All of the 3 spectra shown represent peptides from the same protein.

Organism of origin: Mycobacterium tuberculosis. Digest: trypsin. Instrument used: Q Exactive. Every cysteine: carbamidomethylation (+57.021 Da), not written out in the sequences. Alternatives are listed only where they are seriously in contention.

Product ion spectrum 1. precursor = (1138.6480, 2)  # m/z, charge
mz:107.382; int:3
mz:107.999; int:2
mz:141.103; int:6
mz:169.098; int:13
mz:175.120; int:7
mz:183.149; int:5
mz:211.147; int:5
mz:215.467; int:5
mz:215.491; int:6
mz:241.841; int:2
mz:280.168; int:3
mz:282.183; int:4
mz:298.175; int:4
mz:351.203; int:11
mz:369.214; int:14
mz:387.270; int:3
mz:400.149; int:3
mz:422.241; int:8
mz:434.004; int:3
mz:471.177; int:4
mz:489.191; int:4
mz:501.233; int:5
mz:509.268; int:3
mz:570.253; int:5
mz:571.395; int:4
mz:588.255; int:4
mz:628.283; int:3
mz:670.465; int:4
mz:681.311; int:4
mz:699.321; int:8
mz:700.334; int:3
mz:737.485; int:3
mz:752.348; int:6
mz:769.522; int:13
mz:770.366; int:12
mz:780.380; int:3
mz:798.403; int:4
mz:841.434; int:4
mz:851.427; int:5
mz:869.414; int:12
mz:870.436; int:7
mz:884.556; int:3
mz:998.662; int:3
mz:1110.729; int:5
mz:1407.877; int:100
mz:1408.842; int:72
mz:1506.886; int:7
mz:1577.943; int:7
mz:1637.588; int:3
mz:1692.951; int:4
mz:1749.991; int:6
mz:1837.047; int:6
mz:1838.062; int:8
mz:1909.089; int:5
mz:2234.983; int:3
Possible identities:
* APLSASGDAVPAELLDVVLAIVR - 0.99
What each peak is:
141.10 → a2
169.10 → b2
175.12 → y1
183.15 → int. PL-CO
211.15 → int. PL
280.17 → int. PLS-H2O
282.18 → b3
298.18 → int. PLS
351.20 → b4-H2O
369.21 → b4
387.27 → y3
422.24 → b5-H2O
509.27 → b6-H2O
571.40 → y5
670.47 → y6
681.31 → b8-H2O
699.32 → b8
752.35 → b9-H2O
769.52 → y7
770.37 → b9
851.43 → b10-H2O
884.56 → y8
1110.73 → y10
1407.88 → y13
1577.94 → y15
1749.99 → y17
1837.05 → y18
1838.06 → y18 isotope

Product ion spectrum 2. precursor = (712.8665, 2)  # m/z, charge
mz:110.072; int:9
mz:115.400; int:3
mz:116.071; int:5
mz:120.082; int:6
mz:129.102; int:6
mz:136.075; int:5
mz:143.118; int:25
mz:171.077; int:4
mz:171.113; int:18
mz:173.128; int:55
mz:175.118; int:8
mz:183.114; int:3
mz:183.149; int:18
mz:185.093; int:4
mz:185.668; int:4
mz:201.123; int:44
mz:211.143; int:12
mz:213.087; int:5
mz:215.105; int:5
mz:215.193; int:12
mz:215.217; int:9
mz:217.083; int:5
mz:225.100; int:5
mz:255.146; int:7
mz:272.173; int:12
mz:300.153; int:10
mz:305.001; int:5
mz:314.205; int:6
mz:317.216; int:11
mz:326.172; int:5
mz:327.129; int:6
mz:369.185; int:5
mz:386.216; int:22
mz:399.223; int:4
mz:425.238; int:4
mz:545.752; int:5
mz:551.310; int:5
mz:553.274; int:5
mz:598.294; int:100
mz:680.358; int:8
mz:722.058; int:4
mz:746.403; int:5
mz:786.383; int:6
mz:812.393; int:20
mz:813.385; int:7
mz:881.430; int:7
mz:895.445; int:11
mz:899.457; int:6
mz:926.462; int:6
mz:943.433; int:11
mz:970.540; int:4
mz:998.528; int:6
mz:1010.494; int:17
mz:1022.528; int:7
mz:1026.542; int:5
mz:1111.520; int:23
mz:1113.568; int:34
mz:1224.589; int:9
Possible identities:
* SLLTDSQESFGLK - 0.99
What each peak is:
120.08 → Imm-F
129.10 → y1-H2O
173.13 → a2
183.11 → b2-H2O
201.12 → b2
314.21 → b3
317.22 → y3
551.31 → y5
680.36 → y6
895.45 → y8
943.43 → b9-H2O
1111.52 → y10
1224.59 → y11
Apparently also in the isolation window: AVEVYHSLVDPLVDPDNPR, charge 3, m/z 712.36; its peaks: b2 171.11, y1 175.12, b3 300.15, b4 399.22, y5 598.29, b8 899.46, b9 998.53

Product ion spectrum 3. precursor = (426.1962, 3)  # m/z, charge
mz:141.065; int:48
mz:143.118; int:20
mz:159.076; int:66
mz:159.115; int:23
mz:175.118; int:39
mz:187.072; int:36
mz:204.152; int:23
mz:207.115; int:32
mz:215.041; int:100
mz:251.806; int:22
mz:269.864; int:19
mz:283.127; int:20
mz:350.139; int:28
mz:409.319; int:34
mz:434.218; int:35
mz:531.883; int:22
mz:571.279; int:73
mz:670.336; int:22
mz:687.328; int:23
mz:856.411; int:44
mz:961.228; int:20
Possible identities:
* ADAYDAVHQMR - 0.99
What each peak is:
159.08 → a2
175.12 → y1
187.07 → b2
434.22 → y3
571.28 → y4
670.34 → y5
856.41 → y7

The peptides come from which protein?
Uncharacterized protein Rv2226 (Rv2226, P9WLH9).

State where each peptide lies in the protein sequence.
APLSASGDAVPAELLDVVLAIVR (92-114), ADAYDAVHQMR (255-265), SLLTDSQESFGLK (273-285).

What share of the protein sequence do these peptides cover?
Coverage = 47/513 residues = 9%.